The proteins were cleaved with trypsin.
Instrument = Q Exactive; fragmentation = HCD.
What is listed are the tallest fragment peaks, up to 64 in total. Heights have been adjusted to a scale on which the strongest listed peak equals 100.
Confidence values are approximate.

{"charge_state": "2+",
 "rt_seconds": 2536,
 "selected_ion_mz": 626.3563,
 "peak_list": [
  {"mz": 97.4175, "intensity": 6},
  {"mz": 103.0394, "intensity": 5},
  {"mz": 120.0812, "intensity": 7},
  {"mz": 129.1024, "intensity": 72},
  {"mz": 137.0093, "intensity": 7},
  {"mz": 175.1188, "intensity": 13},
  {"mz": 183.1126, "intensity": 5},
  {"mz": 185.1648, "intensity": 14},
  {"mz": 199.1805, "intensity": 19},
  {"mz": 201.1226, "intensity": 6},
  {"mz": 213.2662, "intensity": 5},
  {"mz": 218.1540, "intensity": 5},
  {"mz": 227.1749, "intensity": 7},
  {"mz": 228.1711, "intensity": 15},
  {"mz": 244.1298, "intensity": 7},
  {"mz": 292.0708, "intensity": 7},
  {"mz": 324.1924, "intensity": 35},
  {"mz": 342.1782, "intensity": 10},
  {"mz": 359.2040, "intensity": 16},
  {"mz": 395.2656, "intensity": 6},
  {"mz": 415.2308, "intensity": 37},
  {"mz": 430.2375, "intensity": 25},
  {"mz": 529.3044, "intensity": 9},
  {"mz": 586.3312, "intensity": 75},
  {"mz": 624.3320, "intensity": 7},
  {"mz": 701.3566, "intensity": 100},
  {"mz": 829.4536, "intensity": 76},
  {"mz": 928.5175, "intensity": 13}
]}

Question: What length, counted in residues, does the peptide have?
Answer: 12 residues.

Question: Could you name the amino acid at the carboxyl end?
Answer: R, arginine.

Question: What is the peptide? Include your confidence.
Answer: [Gln->pyro-Glu]-QVLVKDGVAPSR
Estimated confidence: very high

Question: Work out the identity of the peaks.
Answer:
- 175.1188: y1
- 183.1126: a2
- 228.1711: int VK
- 244.1298: int KD
- 324.1924: b3
- 342.1782: y3-17
- 359.2040: y3
- 415.2308: y8^2
- 430.2375: y4
- 529.3044: y5
- 586.3312: y6
- 701.3566: y7
- 829.4536: y8
- 928.5175: y9